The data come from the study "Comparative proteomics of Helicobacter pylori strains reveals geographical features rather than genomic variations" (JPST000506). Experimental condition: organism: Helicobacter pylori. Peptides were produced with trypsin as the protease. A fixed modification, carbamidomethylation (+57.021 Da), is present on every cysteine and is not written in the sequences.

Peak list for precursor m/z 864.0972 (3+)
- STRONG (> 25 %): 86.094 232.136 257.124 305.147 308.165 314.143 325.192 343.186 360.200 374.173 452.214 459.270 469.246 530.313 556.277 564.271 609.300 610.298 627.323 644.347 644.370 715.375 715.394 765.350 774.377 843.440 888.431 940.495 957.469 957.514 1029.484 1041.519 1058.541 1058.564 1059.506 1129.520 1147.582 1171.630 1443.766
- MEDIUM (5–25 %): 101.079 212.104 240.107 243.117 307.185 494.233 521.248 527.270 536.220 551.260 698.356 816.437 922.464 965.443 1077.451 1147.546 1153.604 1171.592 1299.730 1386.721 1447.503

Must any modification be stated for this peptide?
No modification to report.

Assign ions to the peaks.
  86.094 imm. L/I
  212.104 b2
  232.136 y2
  257.124 int(ANA)
  307.185 b3-H2O
  308.165 b3-NH3
  314.143 int(NQA)
  325.192 b3
  343.186 y3-NH3
  360.200 y3
  374.173 int(NSAT)
  452.214 b5-NH3
  459.270 y4
  469.246 b5
  521.248 y10-NH3²⁺
  530.313 y5
  556.277 b6
  609.300 b7-H2O
  610.298 b7-NH3
  627.323 b7
  644.347 y6
  698.356 y7-NH3
  715.375 y7
  774.377 b8
  843.440 y8
  888.431 b9
  940.495 y9-NH3
  957.469 y9
  1029.484 b11-NH3
  1041.519 y10-NH3
  1058.541 y10
  1129.520 b12-H2O
  1147.546 b12
  1153.604 y11-H2O
  1171.630 y11
  1299.730 y12
  1386.721 y13
  1443.766 y14

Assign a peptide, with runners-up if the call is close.
NPISGSAFNSATGSQLTNQANAVQGR
Conf.: secure

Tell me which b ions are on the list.
b2, b3, b5, b6, b7, b8, b9 and b12.